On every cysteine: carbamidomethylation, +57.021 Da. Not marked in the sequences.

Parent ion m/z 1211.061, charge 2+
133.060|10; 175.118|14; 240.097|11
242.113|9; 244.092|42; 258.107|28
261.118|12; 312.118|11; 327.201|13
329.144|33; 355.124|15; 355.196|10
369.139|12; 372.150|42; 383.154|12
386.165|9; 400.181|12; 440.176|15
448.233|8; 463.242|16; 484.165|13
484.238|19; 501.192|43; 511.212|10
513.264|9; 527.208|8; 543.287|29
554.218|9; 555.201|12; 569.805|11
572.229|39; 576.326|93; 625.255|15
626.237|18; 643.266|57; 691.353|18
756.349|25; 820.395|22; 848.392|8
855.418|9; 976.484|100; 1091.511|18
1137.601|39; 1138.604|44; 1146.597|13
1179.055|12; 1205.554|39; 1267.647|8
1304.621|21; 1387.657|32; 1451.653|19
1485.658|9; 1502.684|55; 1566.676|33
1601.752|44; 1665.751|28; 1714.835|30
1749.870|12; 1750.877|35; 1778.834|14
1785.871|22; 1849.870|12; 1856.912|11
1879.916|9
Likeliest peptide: DQQEAALVDM(+15.99)VNDGVEDLRCK
Certainty: 0.99
Alternative assignments: none close
Elemental formula: C97H161N29O39S2
Calculated monoisotopic mass: 2420.0948 Da
Intensity explained: 73%
Backbone bonds with an ion: 16 of 20
Protein match: Glutathione S-transferase P (GSTP1, P09211)
Position in protein: 83-103
Order not fixed by the main ion series: D1-Q2, G14-V15, R19-K21
Fragment assignments:
* 976.484 = y(8)
* 576.326 = y(4)
* 643.266 = b(6)
* 1502.684 = y(13)-CH4SO
* 1601.752 = y(14)-CH4SO
* 501.192 = b(4)
* 372.150 = b(3)
* 244.092 = b(2)
* 572.229 = b(5)
* 1205.554 = y(10)
* 329.144 = int QEA
* 1566.676 = y(13)
* 1387.657 = y(12)-CH4SO
* 1714.835 = y(15)-CH4SO
* 1665.751 = y(14)
* 258.107 = int QE
* 756.349 = b(7)
* 1785.871 = y(16)-CH4SO
* 820.395 = y(6)
* 1304.621 = y(11)
* 1451.653 = y(12)
* 626.237 = b(6)-NH3
* 1091.511 = y(9)
* 691.353 = y(5)
* 463.242 = y(3)
* 355.124 = b(3)-NH3
* 625.255 = b(6)-H2O
* 1778.834 = y(15)
* 484.165 = b(4)-NH3
* 400.181 = int QEAA
* 555.201 = b(5)-NH3
* 1179.055 = prec-CH4SO 2+
* 1849.870 = y(16)
* 1856.912 = y(17)-CH4SO
* 240.097 = int QE-H2O
* 855.418 = b(8)
* 554.218 = b(5)-H2O
* 386.165 = int QQE

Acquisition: Biological source: Homo sapiens. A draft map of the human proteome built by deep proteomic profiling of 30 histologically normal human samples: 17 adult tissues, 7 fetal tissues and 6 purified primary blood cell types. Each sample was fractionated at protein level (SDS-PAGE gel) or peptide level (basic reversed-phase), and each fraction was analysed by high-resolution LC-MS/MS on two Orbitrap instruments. Sample conditions: clinical group: histologically normal; time: fetal; material: heart; extract: basic reversed-phase peptide fractionation; method: basic reversed-phase fractionation, LTQ Orbitrap Elite; fraction: 28. Proteolytic enzyme: trypsin. The data were collected using HCD fragmentation.